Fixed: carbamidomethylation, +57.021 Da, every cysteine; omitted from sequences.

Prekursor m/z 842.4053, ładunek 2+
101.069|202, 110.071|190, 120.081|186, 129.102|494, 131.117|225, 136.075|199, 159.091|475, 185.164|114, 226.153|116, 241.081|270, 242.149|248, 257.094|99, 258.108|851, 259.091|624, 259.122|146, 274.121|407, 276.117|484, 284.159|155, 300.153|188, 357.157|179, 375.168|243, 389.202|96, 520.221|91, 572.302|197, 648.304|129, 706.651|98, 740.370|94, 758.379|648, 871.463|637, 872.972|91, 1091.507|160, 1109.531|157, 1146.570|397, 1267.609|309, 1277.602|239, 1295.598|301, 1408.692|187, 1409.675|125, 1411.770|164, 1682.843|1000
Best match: ICTYPKSGTTWIQE - probable, 90%
Modified residues: only the fixed ones
Formula: C75H114N18O24S
Monoisotopic mass: 1682.7974 Da
Bond coverage: 6 of 13
From protein: Sulfotransferase 1C2 (Sult1c2, Q9D939)
Residues: 44-57
Species: Mus musculus
Neutral mass: 1682.796 Da
Order not shown by the fragments: I1-C2, P5-T10, Q13-E14
Interpreted peaks: [(101.069, "imm. Q"), (136.075, "imm. Y"), (159.091, "imm. W"), (226.153, "int. PK"), (242.149, "int. IQ"), (258.108, "y2-H2O"), (259.091, "y2-NH3"), (274.121, "b2"), (276.117, "y2"), (357.157, "b3-H2O"), (375.168, "b3"), (389.202, "y3"), (520.221, "b4-H2O"), (572.302, "int. PKSGTT"), (648.304, "b11++"), (1091.507, "b10-H2O"), (1109.531, "b10"), (1146.570, "y10"), (1267.609, "a11"), (1277.602, "b11-H2O"), (1295.598, "b11"), (1408.692, "b12")]

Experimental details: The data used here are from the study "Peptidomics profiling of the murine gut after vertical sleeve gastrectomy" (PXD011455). The sample material stems from Mus musculus. Sample conditions: extract: 80% acetonitrile supernatant, HLB solid phase extraction, reduced and alkylated peptides. No enzymatic digestion preceded the measurement of these peptides. Acquired on Q Exactive.